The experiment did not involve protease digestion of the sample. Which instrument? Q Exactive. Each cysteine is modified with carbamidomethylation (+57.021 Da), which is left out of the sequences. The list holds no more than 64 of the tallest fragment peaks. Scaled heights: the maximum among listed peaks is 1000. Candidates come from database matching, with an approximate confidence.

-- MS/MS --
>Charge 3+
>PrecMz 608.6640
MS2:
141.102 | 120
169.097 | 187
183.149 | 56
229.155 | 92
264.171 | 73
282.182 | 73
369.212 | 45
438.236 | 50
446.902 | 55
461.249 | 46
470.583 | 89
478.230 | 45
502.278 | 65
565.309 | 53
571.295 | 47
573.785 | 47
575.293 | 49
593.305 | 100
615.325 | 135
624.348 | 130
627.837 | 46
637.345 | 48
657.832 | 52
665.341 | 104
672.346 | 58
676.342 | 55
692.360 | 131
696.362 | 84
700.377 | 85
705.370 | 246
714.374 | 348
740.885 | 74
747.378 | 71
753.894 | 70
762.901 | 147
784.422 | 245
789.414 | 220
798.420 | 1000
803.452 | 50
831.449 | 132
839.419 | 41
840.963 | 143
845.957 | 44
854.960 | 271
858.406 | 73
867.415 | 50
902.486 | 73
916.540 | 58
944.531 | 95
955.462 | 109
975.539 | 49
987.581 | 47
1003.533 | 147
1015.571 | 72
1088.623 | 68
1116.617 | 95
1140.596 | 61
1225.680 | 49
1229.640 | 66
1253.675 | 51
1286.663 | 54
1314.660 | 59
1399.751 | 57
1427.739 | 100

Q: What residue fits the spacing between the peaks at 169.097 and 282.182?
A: Between the peaks lies a gap of 113.085, matching leucine or isoleucine (L/I), for which the residue mass is 113.084.

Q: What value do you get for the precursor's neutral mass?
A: Neutral mass: 1822.970 Da; formula: (m/z − 1.00728) × 3.

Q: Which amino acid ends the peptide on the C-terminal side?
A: It is proline (P).

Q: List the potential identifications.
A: APISSHTAPRPNPTPALP - confident

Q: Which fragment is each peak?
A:
798.420,b16²⁺
714.374,b14²⁺
854.960,b17²⁺
705.370,b14-H2O²⁺
789.414,y8-NH3
169.097,b2
762.901,b15²⁺
615.325,b12²⁺
692.360,y7-NH3
141.102,a2
593.305,b6
1427.739,b14
944.531,y9-H2O
229.155,y2
282.182,b3
264.171,b3-H2O
747.378,b8-H2O
753.894,b15-H2O²⁺
1229.640,b12
1399.751,a14
676.342,b7-H2O
565.309,a6
438.236,b5-H2O
575.293,b6-H2O
369.212,b4
845.957,b17-H2O²⁺